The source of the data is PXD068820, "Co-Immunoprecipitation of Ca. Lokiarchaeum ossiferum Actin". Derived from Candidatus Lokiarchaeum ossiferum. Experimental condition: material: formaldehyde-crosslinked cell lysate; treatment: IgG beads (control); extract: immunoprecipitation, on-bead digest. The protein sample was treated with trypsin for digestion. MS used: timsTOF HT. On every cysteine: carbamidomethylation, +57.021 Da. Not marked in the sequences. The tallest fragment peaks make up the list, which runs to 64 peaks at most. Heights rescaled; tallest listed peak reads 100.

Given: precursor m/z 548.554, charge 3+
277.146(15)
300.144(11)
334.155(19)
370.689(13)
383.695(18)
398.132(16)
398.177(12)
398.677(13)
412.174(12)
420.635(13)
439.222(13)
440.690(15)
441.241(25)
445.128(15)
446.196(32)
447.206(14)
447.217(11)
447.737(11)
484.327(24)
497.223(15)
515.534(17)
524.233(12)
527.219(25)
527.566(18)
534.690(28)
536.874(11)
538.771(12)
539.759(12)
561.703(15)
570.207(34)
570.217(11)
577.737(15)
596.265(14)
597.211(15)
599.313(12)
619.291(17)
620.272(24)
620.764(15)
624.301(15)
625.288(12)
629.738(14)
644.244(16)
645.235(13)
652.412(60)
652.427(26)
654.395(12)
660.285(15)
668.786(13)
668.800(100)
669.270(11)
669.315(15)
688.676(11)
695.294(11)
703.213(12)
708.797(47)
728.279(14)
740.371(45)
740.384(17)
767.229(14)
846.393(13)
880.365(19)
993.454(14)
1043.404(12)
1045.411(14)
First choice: M[Oxidation]CPSCDHPMAFFK, 0.90
Modifications: oxidation on M1
Molecular formula: C70H102N18O20S4
Theoretical neutral mass: 1642.6401 Da
Explained intensity: 19%
Cleavages seen: 5 of 12
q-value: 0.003
Organism: Candidatus Lokiarchaeum
Neutral mass: 1642.640 Da
Stretches of unproven order: M1-C2, S4-D6, P8-A10, F11-K13
Identified fragments:
370.689 y6²⁺
439.222 y7²⁺
441.241 y3
620.272 y10²⁺
660.285 y11-NH3²⁺
668.800 y11²⁺
740.384 y6
767.229 b6